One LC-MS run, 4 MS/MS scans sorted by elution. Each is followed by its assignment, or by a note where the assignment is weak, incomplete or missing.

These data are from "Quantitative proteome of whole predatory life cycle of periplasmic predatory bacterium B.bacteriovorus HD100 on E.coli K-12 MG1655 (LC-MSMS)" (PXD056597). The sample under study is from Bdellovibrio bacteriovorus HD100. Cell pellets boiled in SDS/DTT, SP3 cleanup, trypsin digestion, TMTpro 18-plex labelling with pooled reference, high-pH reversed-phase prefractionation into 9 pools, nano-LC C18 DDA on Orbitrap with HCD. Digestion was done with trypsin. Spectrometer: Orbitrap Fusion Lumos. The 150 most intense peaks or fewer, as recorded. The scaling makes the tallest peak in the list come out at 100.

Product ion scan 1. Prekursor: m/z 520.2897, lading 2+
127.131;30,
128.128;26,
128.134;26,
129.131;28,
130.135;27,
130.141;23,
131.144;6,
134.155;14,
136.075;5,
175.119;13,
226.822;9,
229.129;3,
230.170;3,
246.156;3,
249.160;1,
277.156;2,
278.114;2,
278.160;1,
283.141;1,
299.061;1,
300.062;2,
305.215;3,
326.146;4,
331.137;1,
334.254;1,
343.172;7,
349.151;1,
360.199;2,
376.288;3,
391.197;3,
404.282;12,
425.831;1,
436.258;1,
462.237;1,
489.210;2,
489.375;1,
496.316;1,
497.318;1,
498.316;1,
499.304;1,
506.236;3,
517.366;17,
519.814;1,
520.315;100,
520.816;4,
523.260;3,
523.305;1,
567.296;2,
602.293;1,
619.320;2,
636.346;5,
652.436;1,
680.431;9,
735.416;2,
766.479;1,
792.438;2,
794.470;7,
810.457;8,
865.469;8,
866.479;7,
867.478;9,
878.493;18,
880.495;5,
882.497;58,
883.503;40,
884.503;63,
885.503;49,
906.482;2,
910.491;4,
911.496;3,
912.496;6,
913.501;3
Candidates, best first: unassigned

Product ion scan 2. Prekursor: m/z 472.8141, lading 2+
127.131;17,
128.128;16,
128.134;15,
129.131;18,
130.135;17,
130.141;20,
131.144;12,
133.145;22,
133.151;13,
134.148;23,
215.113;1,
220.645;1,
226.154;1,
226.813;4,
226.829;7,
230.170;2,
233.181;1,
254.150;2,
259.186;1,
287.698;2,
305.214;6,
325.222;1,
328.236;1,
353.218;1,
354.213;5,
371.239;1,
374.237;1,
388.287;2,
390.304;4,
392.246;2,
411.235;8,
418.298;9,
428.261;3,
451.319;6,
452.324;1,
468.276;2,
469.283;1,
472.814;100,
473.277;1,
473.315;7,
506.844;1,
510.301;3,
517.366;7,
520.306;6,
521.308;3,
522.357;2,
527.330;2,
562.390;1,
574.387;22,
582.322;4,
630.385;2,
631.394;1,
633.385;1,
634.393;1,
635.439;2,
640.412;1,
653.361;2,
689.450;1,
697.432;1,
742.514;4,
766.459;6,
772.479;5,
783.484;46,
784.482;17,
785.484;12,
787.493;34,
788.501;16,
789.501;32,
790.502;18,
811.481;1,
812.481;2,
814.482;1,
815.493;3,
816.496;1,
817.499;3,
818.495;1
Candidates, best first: unassigned

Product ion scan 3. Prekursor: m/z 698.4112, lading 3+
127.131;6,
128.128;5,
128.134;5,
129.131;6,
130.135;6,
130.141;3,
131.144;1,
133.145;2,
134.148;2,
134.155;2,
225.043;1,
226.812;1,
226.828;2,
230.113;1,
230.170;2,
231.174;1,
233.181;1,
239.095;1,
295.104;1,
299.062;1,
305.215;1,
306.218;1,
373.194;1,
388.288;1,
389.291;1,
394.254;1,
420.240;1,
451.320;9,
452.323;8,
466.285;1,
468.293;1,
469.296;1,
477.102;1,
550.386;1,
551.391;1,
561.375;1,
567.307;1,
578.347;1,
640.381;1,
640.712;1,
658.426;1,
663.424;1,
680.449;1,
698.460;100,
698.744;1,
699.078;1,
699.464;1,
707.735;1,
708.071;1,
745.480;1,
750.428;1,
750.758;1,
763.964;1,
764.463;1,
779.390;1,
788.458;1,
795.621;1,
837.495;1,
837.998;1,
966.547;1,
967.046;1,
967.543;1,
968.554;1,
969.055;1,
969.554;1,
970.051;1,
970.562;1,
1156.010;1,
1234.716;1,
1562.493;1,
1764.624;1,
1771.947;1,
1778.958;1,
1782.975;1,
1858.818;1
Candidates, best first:
#1 (+304.21)-DFPDVANFK(+304.21)K(+304.21) [45%]
Fragment ions:
- reporter ion, 127.131
- reporter ion, 128.128
- reporter ion, 128.134
- reporter ion, 129.131
- reporter ion, 130.135
- reporter ion, 130.141
- reporter ion, 131.144
- reporter ion, 133.145
- reporter ion, 134.148
- reporter ion, 134.155
- cleaved tag, 305.215
- cleaved tag isotope, 306.218
- b1, 420.240
- y1, 451.320
- b2, 567.307
- y8++, 763.964
- y8++ isotope, 764.463
- b4, 779.390
- y9++, 837.495
- y9++ isotope, 837.998

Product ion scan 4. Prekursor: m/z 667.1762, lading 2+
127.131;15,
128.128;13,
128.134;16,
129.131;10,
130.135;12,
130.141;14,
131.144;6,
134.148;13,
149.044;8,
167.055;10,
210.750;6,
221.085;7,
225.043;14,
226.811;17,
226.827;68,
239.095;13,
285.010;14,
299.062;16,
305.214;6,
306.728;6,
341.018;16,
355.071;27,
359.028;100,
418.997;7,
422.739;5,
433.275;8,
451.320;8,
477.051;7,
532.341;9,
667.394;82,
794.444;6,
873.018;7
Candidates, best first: no peptide assigned